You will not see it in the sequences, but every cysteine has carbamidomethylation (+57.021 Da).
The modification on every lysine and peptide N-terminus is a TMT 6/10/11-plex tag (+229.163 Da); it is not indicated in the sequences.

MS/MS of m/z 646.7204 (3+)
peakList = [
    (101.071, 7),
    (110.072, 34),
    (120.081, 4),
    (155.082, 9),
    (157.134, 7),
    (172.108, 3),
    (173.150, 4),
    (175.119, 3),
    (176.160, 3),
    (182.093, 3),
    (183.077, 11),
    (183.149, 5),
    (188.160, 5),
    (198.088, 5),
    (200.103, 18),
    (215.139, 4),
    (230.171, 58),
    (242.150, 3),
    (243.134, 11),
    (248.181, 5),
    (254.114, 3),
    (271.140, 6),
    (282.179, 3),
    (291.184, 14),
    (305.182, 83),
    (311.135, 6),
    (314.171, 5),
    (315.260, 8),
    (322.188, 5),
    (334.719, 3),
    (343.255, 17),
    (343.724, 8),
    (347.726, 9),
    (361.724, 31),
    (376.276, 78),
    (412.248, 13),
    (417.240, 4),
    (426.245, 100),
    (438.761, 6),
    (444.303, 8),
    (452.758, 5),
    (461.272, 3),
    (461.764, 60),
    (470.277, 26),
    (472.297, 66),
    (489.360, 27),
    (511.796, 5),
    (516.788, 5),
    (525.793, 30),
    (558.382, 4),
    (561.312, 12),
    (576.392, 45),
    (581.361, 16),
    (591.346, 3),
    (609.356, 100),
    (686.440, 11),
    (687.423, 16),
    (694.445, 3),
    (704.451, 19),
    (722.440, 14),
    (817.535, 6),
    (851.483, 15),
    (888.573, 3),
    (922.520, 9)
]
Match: LEHLEAQAIQSLK (0.99)
Mods: only the fixed ones; Calculated monoisotopic mass: 1937.1352 Da; Precursor error: +2.2 ppm; Matched intensity: 86%; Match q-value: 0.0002; Precursor neutral mass: 1937.139 Da; Order not fixed by the main ion series: none
Assignments: 376.276 [y(1)]; 489.360 [y(2)]; 576.392 [y(3)]; 704.451 [y(4)]; 817.535 [y(5)]; 888.573 [y(6)]; 343.255 [b(1)]; 472.297 [b(2)]; 609.356 [b(3)]; 305.182 [b(3)²⁺]; 722.440 [b(4)]; 361.724 [b(4)²⁺]; 851.483 [b(5)]; 426.245 [b(5)²⁺]; 922.520 [b(6)]; 461.764 [b(6)²⁺]; 525.793 [b(7)²⁺]; 561.312 [b(8)²⁺]; 558.382 [y(3)-H2O]; 686.440 [y(4)-H2O]; 687.423 [y(4)-NH3]; 343.724 [y(4)-H2O²⁺]; 591.346 [b(3)-H2O]; 417.240 [b(5)-H2O²⁺]; 452.758 [b(6)-H2O²⁺]; 516.788 [b(7)-H2O²⁺]; 315.260 [a(1)]; 444.303 [a(2)]; 581.361 [a(3)]; 694.445 [a(4)]; 172.108 [int AQ-CO]; 200.103 [int AQ]; 215.139 [int LE-CO]; 242.150 [int IQ]; 243.134 [int LE]; 271.140 [int AQA]; 314.171 [int LEA]; 101.071 [Q immonium]; 110.072 [H immonium]; 230.171 [intact tag]

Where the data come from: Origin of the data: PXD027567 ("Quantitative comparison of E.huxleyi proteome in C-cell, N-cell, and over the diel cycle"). Material from Emiliania huxleyi was analysed. Protein cleavage by trypsin. Instrument: Q Exactive HF (fragmentation by HCD).